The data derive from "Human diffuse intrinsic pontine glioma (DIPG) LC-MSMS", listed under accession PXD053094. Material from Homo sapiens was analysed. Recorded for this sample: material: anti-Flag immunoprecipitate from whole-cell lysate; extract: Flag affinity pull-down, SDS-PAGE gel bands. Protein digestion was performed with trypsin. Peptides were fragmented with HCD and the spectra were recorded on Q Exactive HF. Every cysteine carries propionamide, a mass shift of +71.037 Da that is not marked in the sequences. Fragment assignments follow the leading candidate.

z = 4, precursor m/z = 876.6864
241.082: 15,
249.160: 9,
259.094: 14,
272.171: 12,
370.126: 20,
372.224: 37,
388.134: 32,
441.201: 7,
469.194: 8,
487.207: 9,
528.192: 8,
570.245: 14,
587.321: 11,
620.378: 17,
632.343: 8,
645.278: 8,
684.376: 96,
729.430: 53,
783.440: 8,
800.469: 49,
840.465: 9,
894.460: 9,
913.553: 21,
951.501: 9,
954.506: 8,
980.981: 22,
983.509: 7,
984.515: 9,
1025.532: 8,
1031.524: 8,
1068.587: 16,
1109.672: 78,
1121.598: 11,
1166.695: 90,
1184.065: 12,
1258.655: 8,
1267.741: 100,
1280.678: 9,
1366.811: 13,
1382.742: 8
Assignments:
a2: 249.16
y6: 632.34
y9: 951.50
y18^2+: 980.98
y11: 1121.60
y12: 1258.66
Best match: YLNPLQTDAAENNVCDINSVHGLFATGTIEGR 60%
Observed mass: 3502.716 Da